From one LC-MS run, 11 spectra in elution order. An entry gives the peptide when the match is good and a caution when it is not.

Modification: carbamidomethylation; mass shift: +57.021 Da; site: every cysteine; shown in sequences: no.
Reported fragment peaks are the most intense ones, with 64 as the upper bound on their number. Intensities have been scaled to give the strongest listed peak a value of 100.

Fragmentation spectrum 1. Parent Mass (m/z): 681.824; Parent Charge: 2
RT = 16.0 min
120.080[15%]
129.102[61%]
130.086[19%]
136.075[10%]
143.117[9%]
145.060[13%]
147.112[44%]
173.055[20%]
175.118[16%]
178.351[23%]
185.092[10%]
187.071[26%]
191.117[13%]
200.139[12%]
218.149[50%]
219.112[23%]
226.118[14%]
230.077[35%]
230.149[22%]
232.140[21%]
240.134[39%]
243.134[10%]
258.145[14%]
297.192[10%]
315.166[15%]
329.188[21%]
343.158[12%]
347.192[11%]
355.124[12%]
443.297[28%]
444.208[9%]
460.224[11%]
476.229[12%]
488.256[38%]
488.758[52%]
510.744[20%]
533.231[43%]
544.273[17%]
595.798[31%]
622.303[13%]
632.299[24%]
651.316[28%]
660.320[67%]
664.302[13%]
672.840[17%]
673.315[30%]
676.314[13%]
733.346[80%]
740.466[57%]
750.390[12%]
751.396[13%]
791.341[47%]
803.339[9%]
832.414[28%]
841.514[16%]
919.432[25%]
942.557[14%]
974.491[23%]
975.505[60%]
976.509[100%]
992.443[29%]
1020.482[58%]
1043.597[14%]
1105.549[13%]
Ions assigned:
129.102 y1-H2O
1020.482 y9
218.149 y2
791.341 y7
147.112 y1
230.077 b2
595.798 y11²⁺
919.432 y8
173.055 b1
510.744 y9²⁺
130.086 y1-NH3
315.166 a3
676.314 y6
145.060 a1
200.139 y2-H2O
476.229 y4
343.158 b3
347.192 y3
460.224 y8²⁺
444.208 b4
Best match: (carb)-EGITKDEAEEAK (confidence 90%)

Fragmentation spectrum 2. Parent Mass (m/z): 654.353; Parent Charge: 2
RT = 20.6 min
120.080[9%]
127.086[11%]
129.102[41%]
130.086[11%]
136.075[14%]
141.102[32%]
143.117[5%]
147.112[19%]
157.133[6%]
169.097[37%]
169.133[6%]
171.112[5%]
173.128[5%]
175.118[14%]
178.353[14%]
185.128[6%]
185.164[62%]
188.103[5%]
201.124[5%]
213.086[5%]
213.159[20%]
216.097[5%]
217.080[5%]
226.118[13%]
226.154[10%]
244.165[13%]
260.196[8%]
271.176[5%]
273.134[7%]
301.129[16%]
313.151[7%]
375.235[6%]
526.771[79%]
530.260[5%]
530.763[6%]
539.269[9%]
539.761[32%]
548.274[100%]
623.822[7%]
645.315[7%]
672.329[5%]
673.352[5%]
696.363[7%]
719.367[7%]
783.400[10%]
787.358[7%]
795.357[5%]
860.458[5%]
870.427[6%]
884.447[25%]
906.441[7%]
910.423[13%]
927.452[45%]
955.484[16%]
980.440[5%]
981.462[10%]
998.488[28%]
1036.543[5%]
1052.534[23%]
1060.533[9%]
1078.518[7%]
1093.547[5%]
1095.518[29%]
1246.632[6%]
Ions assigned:
548.274 y11²⁺
185.164 a2
927.452 y9
129.102 y1-H2O
169.097 int(PA)
141.102 int(PA-CO)
539.761 y11-NH3²⁺
998.488 y10
213.159 b2
147.112 y1
910.423 y9-NH3
226.118 int(PAG)
130.086 y1-NH3
981.462 y10-NH3
783.400 y7
539.269 y11-H2O²⁺
120.080 immonium F
313.151 int(PAGS)
1078.518 y11-NH3
696.363 y6
870.427 y8
375.235 y3
216.097 int(AGS)
Best match: VIPAGSSSSFGK(carb)K (confidence 90%)

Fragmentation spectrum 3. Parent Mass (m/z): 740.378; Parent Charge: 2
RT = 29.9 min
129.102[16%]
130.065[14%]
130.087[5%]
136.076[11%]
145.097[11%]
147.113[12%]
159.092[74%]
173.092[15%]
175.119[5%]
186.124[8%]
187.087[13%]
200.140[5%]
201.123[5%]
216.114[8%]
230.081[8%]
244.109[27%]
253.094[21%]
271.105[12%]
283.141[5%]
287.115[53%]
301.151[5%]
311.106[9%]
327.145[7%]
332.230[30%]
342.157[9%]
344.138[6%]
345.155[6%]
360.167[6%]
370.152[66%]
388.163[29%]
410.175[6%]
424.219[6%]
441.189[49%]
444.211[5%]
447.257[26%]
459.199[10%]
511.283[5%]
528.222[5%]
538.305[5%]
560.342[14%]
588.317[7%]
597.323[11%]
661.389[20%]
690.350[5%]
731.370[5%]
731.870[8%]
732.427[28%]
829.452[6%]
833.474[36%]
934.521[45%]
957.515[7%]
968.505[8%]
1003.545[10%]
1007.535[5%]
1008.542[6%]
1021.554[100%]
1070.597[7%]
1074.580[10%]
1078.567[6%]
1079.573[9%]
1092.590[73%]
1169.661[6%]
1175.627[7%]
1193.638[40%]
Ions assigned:
1021.554 y10
159.092 immonium W
1092.590 y11
370.152 b3-H2O
287.115 b2
441.189 b4-H2O
934.521 y9
1193.638 y12
833.474 y8
332.230 y3
388.163 b3
732.427 y7
447.257 y4
661.389 y6
129.102 y1-H2O
173.092 int(TA)
560.342 y5
147.113 y1
597.323 y12²⁺
145.097 int(TA-CO)
459.199 b4
1003.545 y10-H2O
1074.580 y11-H2O
186.124 int(GK)
731.870 parent-NH3²⁺
1175.627 y12-H2O
588.317 y12-H2O²⁺
360.167 a3
528.222 b5-H2O
130.087 y1-NH3
301.151 int(DGK)
511.283 y10²⁺
731.370 parent-H2O²⁺
Best match: (carb)-GWTASTTATIDGKK (confidence 80%)

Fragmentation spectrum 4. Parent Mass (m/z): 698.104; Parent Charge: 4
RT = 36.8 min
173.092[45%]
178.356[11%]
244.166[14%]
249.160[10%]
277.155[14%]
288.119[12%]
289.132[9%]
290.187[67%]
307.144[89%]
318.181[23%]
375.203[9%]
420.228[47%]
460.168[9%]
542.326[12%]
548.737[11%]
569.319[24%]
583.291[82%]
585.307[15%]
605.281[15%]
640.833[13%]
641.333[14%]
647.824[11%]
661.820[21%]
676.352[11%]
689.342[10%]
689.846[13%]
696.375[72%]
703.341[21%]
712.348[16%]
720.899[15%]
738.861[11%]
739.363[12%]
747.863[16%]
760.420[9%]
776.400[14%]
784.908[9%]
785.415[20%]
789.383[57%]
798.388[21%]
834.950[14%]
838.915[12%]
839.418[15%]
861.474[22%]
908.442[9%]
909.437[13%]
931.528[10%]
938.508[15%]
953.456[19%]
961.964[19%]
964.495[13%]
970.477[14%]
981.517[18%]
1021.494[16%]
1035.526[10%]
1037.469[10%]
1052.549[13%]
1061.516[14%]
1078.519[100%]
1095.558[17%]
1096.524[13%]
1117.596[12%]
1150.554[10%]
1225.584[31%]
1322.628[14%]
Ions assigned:
307.144 y2
583.291 y4
696.375 y5
789.383 b16-H2O²⁺
420.228 y3
173.092 b2
661.820 b13²⁺
703.341 b14-H2O²⁺
798.388 b16²⁺
953.456 b20-NH3²⁺
961.964 b20²⁺
981.517 y8
1095.558 y9
747.863 b15²⁺
712.348 b14²⁺
605.281 b12²⁺
839.418 b17-H2O²⁺ iso1
277.155 int(LY)
1322.628 b13
964.495 y8-NH3
288.119 b3
739.363 b15-H2O²⁺ iso1
838.915 b17-H2O²⁺
548.737 b11²⁺
738.861 b15-H2O²⁺
249.160 int(LY-CO)
289.132 y2-H2O
460.168 b5
Best match: TADGDEGGKHQLITATVNGGK(carb)LYICK (confidence 90%)

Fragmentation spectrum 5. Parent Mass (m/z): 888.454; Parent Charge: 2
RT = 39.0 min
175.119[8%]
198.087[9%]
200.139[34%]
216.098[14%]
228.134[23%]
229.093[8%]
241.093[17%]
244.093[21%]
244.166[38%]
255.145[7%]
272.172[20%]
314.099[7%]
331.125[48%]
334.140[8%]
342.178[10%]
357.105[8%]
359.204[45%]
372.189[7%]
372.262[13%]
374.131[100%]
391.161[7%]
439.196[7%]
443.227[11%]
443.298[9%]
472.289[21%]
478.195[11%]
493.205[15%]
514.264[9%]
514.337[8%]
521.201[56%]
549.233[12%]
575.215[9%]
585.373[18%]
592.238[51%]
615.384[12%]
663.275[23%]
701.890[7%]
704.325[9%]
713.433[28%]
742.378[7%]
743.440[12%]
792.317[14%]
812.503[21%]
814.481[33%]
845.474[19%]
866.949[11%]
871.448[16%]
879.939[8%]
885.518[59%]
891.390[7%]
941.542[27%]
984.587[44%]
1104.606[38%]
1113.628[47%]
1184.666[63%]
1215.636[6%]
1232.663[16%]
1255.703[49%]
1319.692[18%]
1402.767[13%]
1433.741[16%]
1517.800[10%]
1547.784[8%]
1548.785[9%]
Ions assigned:
374.131 b3
1184.666 y12
885.518 y9
521.201 b4
592.238 b5
1255.703 y13
1113.628 y11
984.587 y10
244.166 y2
200.139 int(AK)
814.481 y8
663.275 b6
244.093 int(QD)
241.093 b2-H2O
493.205 a4
792.317 b7
216.098 int(QD-CO)
372.262 y3
1402.767 y14
615.384 y6
743.440 y7
1517.800 y15
575.215 b5-NH3
443.298 y4
514.337 y5
879.939 parent-NH3²⁺
357.105 b3-NH3
334.140 int(DFA)
891.390 b8
391.161 int(QDF)
701.890 y14²⁺
372.189 int(AAQT)
Best match: (carb)-SQDFAAEVAAQTAAKPK (confidence 90%)

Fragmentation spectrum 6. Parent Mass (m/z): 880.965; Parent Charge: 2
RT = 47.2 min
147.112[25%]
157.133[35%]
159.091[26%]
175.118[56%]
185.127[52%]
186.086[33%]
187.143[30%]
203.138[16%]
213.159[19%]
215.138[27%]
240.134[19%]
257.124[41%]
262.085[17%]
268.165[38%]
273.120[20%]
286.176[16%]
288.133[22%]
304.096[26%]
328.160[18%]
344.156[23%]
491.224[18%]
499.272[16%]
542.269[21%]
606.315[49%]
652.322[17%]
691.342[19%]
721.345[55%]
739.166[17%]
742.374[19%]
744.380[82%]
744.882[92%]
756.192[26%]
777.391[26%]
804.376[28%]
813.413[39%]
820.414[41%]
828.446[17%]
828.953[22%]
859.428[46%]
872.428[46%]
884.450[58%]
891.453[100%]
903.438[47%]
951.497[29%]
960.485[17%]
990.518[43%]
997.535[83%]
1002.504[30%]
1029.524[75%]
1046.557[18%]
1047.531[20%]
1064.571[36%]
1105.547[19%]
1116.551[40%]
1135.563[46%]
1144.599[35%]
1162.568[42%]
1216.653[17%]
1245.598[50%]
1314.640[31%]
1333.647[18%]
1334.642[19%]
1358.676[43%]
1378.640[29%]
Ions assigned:
744.882 y15-NH3²⁺
997.535 b10
744.380 b15²⁺
884.450 b9
185.127 b2
257.124 int(AGQ)
813.413 b8
157.133 a2
1144.599 b11
344.156 int(SANA)
273.120 int(SAN)
328.160 int(ANAA)
499.272 b10²⁺
203.138 y2
Best match: ALAGQKDEALFSANAAAL (confidence 85%)

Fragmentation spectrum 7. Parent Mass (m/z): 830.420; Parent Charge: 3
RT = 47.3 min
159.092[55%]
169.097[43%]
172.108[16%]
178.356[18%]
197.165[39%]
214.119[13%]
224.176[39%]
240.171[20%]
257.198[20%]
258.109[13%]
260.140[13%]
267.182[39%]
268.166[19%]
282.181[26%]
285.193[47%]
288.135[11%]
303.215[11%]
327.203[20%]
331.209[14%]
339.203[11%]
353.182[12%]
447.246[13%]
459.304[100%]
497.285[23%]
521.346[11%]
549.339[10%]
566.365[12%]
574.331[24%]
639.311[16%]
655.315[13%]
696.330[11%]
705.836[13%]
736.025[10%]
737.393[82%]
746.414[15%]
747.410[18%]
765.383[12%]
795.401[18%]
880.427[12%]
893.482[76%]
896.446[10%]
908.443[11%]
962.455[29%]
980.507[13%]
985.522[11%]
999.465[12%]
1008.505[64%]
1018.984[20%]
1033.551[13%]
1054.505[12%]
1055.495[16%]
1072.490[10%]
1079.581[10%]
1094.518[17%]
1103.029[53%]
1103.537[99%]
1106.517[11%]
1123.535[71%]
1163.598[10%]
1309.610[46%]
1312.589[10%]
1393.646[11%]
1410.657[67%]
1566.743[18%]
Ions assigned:
459.304 y4
1103.537 y21²⁺ iso1
737.393 y6
893.482 y8
1123.535 y10
1410.657 y12
1008.505 y9
159.092 immonium W
1103.029 y21²⁺
285.193 b2
1309.610 y11
169.097 int(PA)
267.182 b2-H2O
962.455 y18²⁺
282.181 int(LPA)
574.331 y5
1018.984 y19²⁺
257.198 a2
268.166 b2-NH3
1566.743 y14
1094.518 y21-NH3²⁺
172.108 b1
705.836 y12²⁺
447.246 y8²⁺
260.140 int(TW-CO)
655.315 y11²⁺
980.507 b10
566.365 b5
1054.505 y20²⁺
1393.646 y12-NH3
303.215 y2
288.135 int(TW)
339.203 int(PAIG)
1106.517 y10-NH3
549.339 b5-NH3
1163.598 b12-NH3
1079.581 b11
Best match: (carb)-KLPAIGGNEGVTWDDGVYDGVRK (confidence 90%)

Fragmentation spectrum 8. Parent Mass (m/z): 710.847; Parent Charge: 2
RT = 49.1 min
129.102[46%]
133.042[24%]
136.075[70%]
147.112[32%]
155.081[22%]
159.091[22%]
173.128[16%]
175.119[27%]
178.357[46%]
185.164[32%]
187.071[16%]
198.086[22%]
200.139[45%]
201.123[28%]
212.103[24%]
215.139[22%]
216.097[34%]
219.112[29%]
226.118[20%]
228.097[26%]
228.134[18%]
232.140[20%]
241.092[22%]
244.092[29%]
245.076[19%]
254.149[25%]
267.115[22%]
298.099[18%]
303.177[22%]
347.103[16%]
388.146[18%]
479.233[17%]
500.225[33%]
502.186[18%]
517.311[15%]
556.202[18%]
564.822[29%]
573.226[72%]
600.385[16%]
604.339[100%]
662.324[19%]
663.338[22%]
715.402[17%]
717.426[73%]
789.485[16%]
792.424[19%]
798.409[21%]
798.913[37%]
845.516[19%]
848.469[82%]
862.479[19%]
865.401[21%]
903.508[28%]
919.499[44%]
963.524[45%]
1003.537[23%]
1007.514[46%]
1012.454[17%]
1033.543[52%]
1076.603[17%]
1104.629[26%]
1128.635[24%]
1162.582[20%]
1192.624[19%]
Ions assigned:
604.339 y6
848.469 y8
717.426 y7
573.226 b5
1033.543 y10
919.499 y9
175.119 y1
241.092 b2-H2O
303.177 y3
232.140 y2
1162.582 y11
388.146 b3
556.202 b5-NH3
502.186 b4
517.311 y5
Best match: (carb)-TNENAMISTLAGR (confidence 90%)

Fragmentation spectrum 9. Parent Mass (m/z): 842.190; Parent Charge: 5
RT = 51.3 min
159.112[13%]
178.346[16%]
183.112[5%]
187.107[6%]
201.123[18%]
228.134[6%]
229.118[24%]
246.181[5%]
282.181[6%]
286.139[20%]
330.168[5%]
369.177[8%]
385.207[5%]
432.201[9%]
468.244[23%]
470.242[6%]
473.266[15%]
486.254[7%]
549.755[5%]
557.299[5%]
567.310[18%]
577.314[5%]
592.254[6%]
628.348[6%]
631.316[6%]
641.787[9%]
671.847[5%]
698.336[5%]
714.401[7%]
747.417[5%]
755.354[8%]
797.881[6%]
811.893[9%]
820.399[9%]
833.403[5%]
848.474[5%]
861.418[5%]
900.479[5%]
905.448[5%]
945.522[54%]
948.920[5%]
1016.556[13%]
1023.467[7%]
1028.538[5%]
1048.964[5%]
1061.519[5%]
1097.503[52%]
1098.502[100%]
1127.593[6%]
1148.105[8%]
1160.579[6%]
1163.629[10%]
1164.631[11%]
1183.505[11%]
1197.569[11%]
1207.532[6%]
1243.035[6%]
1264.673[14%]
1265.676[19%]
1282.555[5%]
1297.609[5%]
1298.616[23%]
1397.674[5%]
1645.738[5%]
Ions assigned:
159.112 a2
1183.505 y9
811.893 y13²⁺
432.201 y3
641.787 y10²⁺
755.354 y12²⁺
1023.467 y8
1207.532 b22²⁺
187.107 b2
1243.035 b23²⁺
592.254 y9²⁺
1282.555 y10
948.920 b17²⁺
1048.964 b19²⁺
698.336 y11²⁺
1297.609 y34³⁺
861.418 y14²⁺
Best match: SVEEAQEHAELTSHSNFAESTEAVLNLVCTTCTKPCR picked at isotope +1 (confidence 90%)

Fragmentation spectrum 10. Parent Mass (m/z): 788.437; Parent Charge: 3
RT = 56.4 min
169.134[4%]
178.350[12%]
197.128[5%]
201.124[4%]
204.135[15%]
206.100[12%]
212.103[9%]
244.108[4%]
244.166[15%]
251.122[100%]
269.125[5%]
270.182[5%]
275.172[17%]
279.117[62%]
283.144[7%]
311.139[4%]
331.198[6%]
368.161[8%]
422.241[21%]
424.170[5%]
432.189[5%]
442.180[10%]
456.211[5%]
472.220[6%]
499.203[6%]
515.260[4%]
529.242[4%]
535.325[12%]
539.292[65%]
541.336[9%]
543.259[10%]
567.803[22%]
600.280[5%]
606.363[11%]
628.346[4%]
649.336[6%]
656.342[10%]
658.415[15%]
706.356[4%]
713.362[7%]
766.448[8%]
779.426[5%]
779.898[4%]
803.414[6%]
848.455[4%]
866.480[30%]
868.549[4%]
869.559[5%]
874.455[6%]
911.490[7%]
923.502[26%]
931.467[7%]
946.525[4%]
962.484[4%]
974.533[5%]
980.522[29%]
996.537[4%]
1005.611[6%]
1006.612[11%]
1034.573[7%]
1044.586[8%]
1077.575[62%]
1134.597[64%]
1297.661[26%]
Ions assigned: -
Best match: unassigned

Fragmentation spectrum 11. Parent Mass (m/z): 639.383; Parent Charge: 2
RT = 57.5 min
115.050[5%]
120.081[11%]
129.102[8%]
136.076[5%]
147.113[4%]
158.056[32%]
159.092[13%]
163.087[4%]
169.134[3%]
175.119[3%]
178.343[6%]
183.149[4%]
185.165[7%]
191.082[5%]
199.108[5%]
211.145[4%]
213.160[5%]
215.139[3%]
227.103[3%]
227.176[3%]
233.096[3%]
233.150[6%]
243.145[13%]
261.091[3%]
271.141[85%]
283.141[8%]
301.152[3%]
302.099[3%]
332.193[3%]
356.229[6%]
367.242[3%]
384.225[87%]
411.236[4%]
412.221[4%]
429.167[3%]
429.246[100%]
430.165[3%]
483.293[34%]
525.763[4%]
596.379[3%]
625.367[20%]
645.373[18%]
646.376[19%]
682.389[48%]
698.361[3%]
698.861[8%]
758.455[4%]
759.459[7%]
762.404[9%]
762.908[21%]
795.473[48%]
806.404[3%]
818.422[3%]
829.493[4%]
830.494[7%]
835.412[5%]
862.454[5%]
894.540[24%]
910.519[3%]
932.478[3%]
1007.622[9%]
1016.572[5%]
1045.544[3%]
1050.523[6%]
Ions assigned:
429.246 y4
384.225 b3
271.141 b2
682.389 y7
795.473 y8
483.293 b4
158.056 b1
894.540 y9
625.367 y6
243.145 a2
1007.622 y10
129.102 y1-H2O
283.141 int(PGQ)
185.165 int(LV-CO)
356.229 a3
213.160 int(LV)
411.236 y4-H2O
147.113 y1
412.221 y4-NH3
332.193 y3
227.176 int(IL)
596.379 b5
Best match: (carb)-NILVIGPVPGQK (confidence 90%)

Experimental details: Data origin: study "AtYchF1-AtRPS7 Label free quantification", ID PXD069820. This one is from Arabidopsis thaliana. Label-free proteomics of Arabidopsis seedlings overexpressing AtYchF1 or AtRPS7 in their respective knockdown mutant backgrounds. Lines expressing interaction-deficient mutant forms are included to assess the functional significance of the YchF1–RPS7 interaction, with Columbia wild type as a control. Conditions of this sample: material: whole seedlings; time: 11 days old. The peptides result from digestion with trypsin. Instrument: Orbitrap Fusion Lumos; fragmentation: HCD.